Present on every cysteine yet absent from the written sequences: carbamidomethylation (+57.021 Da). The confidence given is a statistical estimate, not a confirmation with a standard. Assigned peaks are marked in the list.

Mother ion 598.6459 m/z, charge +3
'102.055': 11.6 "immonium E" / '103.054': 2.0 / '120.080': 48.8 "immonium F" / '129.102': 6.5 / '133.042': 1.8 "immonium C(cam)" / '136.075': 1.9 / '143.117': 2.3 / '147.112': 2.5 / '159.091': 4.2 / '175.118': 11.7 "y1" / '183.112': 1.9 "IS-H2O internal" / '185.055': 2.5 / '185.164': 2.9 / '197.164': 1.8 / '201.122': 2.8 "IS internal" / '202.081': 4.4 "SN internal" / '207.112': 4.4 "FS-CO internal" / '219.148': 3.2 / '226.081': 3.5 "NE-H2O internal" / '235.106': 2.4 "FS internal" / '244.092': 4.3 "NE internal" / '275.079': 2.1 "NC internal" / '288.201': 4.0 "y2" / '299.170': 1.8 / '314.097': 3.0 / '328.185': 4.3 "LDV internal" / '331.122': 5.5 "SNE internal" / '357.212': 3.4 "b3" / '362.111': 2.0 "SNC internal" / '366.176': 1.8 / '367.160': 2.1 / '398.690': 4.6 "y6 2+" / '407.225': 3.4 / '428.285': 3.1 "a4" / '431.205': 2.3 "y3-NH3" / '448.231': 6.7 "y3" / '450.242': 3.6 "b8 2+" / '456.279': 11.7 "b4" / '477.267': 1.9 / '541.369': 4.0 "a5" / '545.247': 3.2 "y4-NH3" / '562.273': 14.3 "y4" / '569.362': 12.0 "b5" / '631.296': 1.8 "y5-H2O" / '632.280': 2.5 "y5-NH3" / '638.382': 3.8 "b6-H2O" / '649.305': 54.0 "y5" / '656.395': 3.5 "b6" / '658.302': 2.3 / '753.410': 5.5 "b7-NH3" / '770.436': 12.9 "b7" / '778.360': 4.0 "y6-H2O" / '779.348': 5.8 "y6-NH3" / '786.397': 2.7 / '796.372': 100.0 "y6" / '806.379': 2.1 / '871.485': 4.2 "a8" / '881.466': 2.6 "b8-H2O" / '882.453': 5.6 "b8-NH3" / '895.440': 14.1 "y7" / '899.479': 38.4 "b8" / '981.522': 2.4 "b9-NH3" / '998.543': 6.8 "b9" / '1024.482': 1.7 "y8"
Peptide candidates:
  KLDVISNEVFSNCLR [99%]
Molecular formula: C77H128N22O25S
Theoretical neutral mass: 1792.9142 Da
Precursor mass error: +0.9 ppm
Cleavages seen: 12 of 14
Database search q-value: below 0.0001

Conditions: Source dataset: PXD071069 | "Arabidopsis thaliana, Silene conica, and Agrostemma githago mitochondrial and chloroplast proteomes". Percoll-gradient chloroplasts from rosette leaves; lysis with PreOmics iST buffer, S-trap trypsin digestion; nanoLC (EASY-nLC 1200, Aurora 25 cm C18, 160 min gradient) on Q Exactive HF, positive ESI, data-dependent top-12 MS/MS; label-free quantification. Sample details: organism: Arabidopsis thaliana; strain: Col-0; material: purified chloroplasts from rosette leaves; time: about 9 weeks after sowing; medium: potting mix, short day (10 h light); extract: PreOmics iST lysis, S-trap tryptic digest. The proteins had been digested by trypsin. Acquisition: HCD on Q Exactive HF.